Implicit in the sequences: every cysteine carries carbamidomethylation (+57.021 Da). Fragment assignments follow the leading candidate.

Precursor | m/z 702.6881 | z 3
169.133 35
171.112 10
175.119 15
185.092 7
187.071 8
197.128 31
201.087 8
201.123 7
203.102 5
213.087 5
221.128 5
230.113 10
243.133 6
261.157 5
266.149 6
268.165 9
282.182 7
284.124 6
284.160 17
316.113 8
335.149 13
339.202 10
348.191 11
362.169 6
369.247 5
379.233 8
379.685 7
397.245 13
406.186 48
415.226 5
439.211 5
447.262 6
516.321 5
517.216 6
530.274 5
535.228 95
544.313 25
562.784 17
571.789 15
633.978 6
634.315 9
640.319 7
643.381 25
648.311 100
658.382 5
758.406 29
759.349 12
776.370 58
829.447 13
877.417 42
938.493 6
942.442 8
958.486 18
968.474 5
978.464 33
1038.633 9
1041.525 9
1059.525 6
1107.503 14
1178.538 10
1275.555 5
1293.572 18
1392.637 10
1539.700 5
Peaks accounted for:
mz,ion
169.133,int PV-CO
171.112,b2
175.119,y1
185.092,int TT-H2O
187.071,int DA
197.128,int PV
201.087,int AE
201.123,int SL
203.102,int TT
230.113,int TQ
243.133,int LE
261.157,int LF
266.149,int PVS-H2O
268.165,b3
284.160,int PVS
316.113,int DAE
335.149,y2
348.191,int SLF
362.169,int FVD
379.685,y6-H2O(2+)
397.245,int IPVS
406.186,y3
439.211,y7(2+)
447.262,int VSLF
517.216,y4-H2O
535.228,y4
544.313,int PVSLF
643.381,int PVSLFV
648.311,y5
759.349,y6-NH3
776.370,y6
877.417,y7
968.474,y17(2+)
978.464,y8
1107.503,y9
1178.538,y10
1275.555,y11-H2O
1293.572,y11
1392.637,y12
1539.700,y13
Putative IDs: {"GIPVSLFVDAETTQLEACR": 0.99}
PTMs: only the fixed ones; Chemical formula: C91H148N24O31S; Theoretical neutral mass: 2105.0463 Da; Precursor error: -1.8 ppm; Backbone bonds with an ion: 15 of 18; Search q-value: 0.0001; Precursor neutral mass: 2105.042 Da; Residues the ladder does not order: G1-I2, V4-L6

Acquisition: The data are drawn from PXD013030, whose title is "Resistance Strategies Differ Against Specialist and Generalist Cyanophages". Sample conditions: organism: Synechococcus; treatment: uninfected. Protease for the digest: trypsin. Fragmentation: HCD; instrument: Q Exactive.